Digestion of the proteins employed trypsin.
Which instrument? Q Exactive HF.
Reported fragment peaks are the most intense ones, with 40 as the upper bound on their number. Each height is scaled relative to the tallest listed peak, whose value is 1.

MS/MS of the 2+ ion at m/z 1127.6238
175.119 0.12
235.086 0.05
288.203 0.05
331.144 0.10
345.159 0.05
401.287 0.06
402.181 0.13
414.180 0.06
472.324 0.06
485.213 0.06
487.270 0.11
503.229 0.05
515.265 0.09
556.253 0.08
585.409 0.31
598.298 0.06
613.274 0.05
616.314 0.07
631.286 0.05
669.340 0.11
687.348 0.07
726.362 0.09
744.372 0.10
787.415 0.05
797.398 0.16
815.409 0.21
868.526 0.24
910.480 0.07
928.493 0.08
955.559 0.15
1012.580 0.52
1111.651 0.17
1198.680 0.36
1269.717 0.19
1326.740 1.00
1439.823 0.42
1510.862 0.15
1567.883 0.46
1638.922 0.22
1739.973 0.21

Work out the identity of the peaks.
175.119 y1, 288.203 y2, 401.287 y3, 472.324 y4, 585.409 y5, 868.526 y8, 955.559 y9, 1012.580 y10, 1111.651 y11, 1198.680 y12, 1269.717 y13, 1326.740 y14, 1439.823 y15, 1510.862 y16, 1567.883 y17, 1638.922 y18, 1739.973 y19, 345.159 b3, 402.181 b4, 515.265 b5, 616.314 b6, 687.348 b7, 744.372 b8, 815.409 b9, 928.493 b10, 598.298 b6-H2O, 669.340 b7-H2O, 726.362 b8-H2O, 797.398 b9-H2O, 910.480 b10-H2O, 487.270 a5, 787.415 a9, 331.144 internal-LC[+57.0215]G

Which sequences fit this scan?
ALC[+57.0215]GLTAGAIGASVGSPADLALIR - 0.90

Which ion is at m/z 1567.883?
m/z: 1567.883 | Ion: y17 | Description: the last 17 residues (GAIGASVGSPADLALIR), charge 1+

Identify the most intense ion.
The annotation at m/z 1326.740 is y14, which stands for the last 14 residues (GASVGSPADLALIR), charge 1+.

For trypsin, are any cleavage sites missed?
No missed cleavages.